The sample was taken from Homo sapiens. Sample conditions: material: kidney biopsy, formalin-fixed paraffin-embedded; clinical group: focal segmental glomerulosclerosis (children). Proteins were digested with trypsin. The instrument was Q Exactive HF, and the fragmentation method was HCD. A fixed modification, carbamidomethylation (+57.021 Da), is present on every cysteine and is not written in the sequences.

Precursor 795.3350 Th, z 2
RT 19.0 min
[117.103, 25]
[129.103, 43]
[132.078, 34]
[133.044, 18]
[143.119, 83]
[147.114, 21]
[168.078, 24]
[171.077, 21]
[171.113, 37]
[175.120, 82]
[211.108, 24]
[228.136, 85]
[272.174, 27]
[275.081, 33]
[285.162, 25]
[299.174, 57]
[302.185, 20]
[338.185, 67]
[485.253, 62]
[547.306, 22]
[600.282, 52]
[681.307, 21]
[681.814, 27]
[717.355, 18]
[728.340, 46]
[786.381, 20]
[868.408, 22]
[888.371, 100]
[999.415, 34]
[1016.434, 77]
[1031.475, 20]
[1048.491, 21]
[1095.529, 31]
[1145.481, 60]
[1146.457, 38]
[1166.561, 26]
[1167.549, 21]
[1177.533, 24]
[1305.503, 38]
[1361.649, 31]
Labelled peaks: 175.120 y1 +R, 338.185 y2 +Y, 485.253 y3 +F, 600.282 y4 +D, 728.340 y5 +Q, 888.371 y6 +C, 1016.434 y7 +Q, 1145.481 y8 +E, 1305.503 y9 +C, 171.113 b2 +GL, 143.119 a2, 228.136 internal LN, 275.081 internal NC, 133.044 C(cam) immonium
Candidate sequences:
  GLNCEQCQDFYR (0.99)
Molecular formula: C65H96N20O23S2 | Monoisotopic mass: 1588.6399 Da | Cleavages seen: 10 of 11 | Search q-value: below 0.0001 | Species: Homo sapiens | Precursor neutral mass: 1588.655 Da